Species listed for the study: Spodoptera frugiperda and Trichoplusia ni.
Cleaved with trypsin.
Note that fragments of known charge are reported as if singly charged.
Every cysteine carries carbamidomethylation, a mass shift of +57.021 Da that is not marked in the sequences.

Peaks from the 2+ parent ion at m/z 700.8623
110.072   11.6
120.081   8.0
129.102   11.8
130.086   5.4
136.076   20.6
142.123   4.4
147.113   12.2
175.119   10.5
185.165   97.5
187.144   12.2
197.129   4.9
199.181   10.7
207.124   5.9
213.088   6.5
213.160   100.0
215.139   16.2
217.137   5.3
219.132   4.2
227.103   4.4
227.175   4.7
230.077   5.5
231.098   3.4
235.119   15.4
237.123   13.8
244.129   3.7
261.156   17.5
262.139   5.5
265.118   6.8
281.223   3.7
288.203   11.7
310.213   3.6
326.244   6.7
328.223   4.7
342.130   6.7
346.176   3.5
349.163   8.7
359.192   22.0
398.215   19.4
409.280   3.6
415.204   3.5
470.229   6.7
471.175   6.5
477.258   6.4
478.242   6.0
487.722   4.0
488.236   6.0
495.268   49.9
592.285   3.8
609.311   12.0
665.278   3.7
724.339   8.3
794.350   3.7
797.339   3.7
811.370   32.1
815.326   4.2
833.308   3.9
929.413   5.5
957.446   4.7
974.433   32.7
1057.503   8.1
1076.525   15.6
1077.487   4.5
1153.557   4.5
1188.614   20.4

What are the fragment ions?
y1 +K (147.11), y2 +N (261.16), y3 +H (398.22), y4 +P (495.27), y5 +N (609.31), y6 +D (724.34), y7 +S (811.37), y8 +Y (974.43), y8++ (487.72), b2 +VL (213.16), b3 +I (326.24), y1-H2O (129.10), y1-NH3 (130.09), y2-NH3 (244.13), y4-H2O (477.26), y4-NH3 (478.24), y5-NH3 (592.29), y7-NH3 (794.35), b4-H2O (409.28), a2 (185.17), internal IT-CO (187.14), internal IT-H2O (197.13), internal LI-CO (199.18), internal PH-CO (207.12), internal IT (215.14), internal LI (227.18), internal DN (230.08), internal PH (235.12), internal TY-CO (237.12), internal TY (265.12), internal LIT-H2O (310.21), internal LIT (328.22), internal NPH (349.16), imm. H (110.07), imm. Y (136.08)

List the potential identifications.
VLITYSDNPHNK
Match confidence: 99%

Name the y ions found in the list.
y1, y2, y3, y4, y5, y6, y7 and y8.

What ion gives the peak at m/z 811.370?
m/z 811.370 represents y7, namely the last 7 residues (SDNPHNK), charge 1+.

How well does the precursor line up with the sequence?
Calculated m/z: 700.8621; error: +0.3 ppm.

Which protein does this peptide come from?
SFRICE_001708 (SFRICE_001708, A0A2H1WYJ3, Spodoptera frugiperda), residues 72 to 83 (not unique: other genes encoding it, 1).